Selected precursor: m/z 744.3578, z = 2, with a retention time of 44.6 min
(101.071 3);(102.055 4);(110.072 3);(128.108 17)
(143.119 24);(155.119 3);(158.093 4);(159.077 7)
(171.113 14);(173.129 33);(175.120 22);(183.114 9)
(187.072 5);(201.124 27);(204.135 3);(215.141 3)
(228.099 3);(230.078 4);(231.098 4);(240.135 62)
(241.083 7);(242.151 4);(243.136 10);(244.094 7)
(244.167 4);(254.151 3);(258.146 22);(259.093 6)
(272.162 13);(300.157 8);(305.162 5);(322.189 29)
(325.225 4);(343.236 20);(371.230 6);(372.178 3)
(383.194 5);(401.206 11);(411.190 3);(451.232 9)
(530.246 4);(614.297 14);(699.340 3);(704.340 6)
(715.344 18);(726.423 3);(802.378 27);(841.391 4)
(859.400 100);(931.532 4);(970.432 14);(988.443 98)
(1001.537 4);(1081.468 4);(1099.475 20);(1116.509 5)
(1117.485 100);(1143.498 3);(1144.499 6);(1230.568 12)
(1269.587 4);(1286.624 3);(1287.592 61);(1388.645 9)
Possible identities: {"VTGLQ[+0.9840]EGSTYEFR": "99%"}
Mods: deamidation on Q5
Elemental formula: C65H98N16O24
Monoisotopic mass: 1486.6940 Da
Precursor error: +4.7 ppm
Cleavages seen: 12 of 12
Protein's organism: Homo sapiens
Fragment annotation:
y9 1117.485
y7 859.400
y8 988.443
b3-H2O 240.135
y11 1287.592
a2 173.129
y2 322.189
y6 802.378
b2 201.124
GL-CO internal 143.119
y1 175.120
b3 258.146
a4 343.236
y9-H2O 1099.475
y5 715.344
y8-H2O 970.432
GL internal 171.113
y4 614.297
TGL internal 272.162
y10 1230.568
TGLQ[+0.9840] internal 401.206
LQ[+0.9840] internal 243.136
y12 1388.645
y3 451.232
b2-H2O 183.114
GLQ[+0.9840] internal 300.157
TG internal 159.077
Q[+0.9840]E-H2O internal 241.083
Q[+0.9840]E internal 259.093
b4 371.230
y2-NH3 305.162
EG internal 187.072
immonium E 102.055
y7-H2O 841.391
y11-H2O 1269.587
Q[+0.9840]E-CO internal 231.098
y1-NH3 158.093
LQ[+0.9840]E internal 372.178
TGL-H2O internal 254.151
LQ[+0.9840]-CO internal 215.141

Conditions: Species: Homo sapiens. Conditions of this sample: clinical group: histologically normal; time: adult; material: heart; extract: basic reversed-phase peptide fractionation; method: basic reversed-phase fractionation, LTQ Orbitrap Velos; fraction: 14. Peptides were generated by digestion with trypsin. Precursor fragmentation: HCD.